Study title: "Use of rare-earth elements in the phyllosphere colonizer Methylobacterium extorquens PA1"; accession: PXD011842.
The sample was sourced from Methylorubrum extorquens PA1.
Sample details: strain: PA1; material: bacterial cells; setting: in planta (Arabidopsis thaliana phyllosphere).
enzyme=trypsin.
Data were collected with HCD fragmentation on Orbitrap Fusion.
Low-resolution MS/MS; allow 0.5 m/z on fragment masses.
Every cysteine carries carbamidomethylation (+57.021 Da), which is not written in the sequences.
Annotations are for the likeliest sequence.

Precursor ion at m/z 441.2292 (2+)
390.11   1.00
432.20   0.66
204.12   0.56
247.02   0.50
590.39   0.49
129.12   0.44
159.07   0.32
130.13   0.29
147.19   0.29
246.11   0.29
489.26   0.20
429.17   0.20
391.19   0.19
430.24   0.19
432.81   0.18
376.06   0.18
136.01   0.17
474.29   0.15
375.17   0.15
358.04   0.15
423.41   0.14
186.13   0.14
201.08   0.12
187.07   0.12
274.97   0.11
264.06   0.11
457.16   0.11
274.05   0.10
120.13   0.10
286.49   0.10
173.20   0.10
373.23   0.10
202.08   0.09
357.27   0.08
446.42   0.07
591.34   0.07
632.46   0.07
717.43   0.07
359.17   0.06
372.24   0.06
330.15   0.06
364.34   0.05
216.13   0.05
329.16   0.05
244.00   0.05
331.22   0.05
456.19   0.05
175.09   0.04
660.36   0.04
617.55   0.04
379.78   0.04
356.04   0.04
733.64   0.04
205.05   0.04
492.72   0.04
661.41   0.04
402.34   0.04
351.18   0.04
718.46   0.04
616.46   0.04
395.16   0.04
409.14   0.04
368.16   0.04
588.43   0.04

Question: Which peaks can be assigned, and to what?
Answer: {"y1": 147.19, "y2": 204.12, "y3": 390.11, "y4": 489.26, "y5": 590.39, "y1-H2O": 129.12, "y2-H2O": 186.13, "y3-H2O": 372.24, "y3-NH3": 373.23, "b2-H2O": 274.05, "b2-NH3": 274.97, "b3-H2O": 375.17, "b3-NH3": 376.06, "b4-H2O": 474.29, "b5-H2O": 660.36, "b6-H2O": 717.43, "a2": 264.06, "p-H2O^2": 432.20, "imm(Y)": 136.01, "imm(W)": 159.07, "y3 isotope": 391.19, "y5 isotope": 591.34}

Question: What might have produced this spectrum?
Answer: QYTVWGK
Assignment confidence: 99%